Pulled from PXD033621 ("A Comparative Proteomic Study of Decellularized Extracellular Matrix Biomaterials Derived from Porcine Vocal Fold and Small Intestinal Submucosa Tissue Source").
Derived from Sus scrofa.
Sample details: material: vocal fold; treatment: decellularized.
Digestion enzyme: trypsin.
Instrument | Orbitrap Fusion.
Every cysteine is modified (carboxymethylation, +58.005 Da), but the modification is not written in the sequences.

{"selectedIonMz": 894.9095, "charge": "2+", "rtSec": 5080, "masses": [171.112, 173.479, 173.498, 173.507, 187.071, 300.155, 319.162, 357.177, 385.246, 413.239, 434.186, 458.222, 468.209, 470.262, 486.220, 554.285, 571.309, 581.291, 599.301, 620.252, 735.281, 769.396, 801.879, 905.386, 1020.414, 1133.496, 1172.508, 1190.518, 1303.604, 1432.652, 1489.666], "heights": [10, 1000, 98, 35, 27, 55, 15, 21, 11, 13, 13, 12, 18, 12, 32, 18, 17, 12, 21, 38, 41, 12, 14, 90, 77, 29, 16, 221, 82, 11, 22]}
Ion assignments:
int(LG)	171.112
b2	187.071
b3	300.155
y3	319.162
b4	357.177
int(LGEI)	413.239
y4	434.186
a5	458.222
b5-H2O	468.209
b5	486.220
a6	571.309
b6-H2O	581.291
b6	599.301
y6	620.252
y7	735.281
y16++	801.879
y9	905.386
y10	1020.414
y11	1133.496
y12-H2O	1172.508
y12	1190.518
y13	1303.604
y14	1432.652
y15	1489.666
Peptide: GELGEIGLDGLDGEDGDK
Estimated confidence: 99%
PTMs: none | Calculated monoisotopic mass: 1787.8061 Da | Intensity explained: 43% | Backbone bonds with an ion: 12 of 17 | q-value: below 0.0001 | Observed mass: 1787.804 Da | Order not fixed by the main ion series: G1-E2, G10-L11, G13-E14, G16-K18